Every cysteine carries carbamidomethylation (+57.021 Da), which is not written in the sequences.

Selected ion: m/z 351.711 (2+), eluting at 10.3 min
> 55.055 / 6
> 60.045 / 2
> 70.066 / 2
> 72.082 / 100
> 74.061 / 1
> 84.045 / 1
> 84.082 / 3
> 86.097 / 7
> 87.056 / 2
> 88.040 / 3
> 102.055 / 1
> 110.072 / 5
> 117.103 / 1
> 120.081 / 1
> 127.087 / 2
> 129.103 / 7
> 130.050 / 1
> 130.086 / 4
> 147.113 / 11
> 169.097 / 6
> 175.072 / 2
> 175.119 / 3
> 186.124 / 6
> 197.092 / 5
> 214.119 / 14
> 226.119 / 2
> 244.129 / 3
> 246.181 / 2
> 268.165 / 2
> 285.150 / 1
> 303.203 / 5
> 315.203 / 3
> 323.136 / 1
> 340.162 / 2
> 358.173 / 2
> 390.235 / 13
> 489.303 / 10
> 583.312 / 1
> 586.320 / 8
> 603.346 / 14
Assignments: 147.113 y1 | 246.181 y2 | 303.203 y3 | 390.235 y4 | 489.303 y5 | 603.346 y6 | 214.119 b2 | 129.103 y1-18 | 130.086 y1-17 | 586.320 y6-17 | 197.092 b2-17 | 186.124 a2 | 226.119 int. VSG-18 | 244.129 int. VSG | 358.173 int. NVSG | 60.045 Imm-S | 72.082 Imm-V | 84.082 Imm-K-17 | 87.056 Imm-N
Candidates, best first:
#1 VNVSGVK (confidence 0.99)
Calculated mass: 701.4072 Da; Bonds covered: 6 of 6; Precursor neutral mass: 701.407 Da

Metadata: Digestion enzyme: trypsin. The peptide ions were fragmented by HCD.